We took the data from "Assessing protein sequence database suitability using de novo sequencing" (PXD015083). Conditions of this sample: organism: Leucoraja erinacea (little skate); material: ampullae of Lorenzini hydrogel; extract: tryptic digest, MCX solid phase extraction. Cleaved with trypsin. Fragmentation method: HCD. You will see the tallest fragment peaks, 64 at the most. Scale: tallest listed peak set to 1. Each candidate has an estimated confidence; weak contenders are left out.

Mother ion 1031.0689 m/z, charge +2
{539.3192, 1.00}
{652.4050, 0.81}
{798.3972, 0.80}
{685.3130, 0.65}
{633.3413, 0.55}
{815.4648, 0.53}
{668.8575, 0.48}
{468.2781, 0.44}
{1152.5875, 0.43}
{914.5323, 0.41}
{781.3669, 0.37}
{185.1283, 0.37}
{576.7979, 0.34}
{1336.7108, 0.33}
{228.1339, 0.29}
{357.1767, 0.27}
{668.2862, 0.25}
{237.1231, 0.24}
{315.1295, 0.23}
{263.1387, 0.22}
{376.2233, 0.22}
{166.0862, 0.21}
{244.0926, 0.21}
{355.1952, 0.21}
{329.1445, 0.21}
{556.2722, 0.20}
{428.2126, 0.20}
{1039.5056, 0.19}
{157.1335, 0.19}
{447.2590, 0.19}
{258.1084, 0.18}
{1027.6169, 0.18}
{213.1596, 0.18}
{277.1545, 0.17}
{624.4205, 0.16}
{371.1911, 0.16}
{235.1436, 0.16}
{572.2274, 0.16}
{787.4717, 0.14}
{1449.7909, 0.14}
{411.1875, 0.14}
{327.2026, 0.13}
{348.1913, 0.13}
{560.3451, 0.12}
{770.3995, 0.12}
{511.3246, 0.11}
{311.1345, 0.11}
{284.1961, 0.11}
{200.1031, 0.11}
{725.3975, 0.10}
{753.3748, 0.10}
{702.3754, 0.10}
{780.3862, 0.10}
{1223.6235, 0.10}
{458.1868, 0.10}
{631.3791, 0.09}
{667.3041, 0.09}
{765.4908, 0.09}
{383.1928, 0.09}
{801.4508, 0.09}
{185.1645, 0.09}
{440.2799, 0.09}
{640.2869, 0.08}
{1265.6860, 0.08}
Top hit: LNEAQEIPSGLLALYVLAF, 99%
Mods: none
Molecular formula: C97H153N21O28
Explained intensity: 54%
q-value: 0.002
Order not shown by the fragments: L1-N2, P8-G10, L12-A13, Y15-L17
Fragment assignments:
y1	166.0862
b2	228.1339
y2	237.1231
int(GLL)	284.1961
int(EAQ-H2O)	311.1345
int(NEA)	315.1295
int(EAQ)	329.1445
int(ALY)	348.1913
int(IPSG)	355.1952
b3	357.1767
int(QEI)	371.1911
int(LYV)	376.2233
b4-NH3	411.1875
b4	428.2126
int(ALYV)	447.2590
int(EAQE)	458.1868
int(PSGLL)	468.2781
int(PSGLLA)	539.3192
b5	556.2722
b6-H2O	667.3041
b6-NH3	668.2862
b6	685.3130
a7	770.3995
b7-H2O	780.3862
b7-NH3	781.3669
b7	798.3972
b10	1039.5056
b11	1152.5875
b13	1336.7108
b14	1449.7909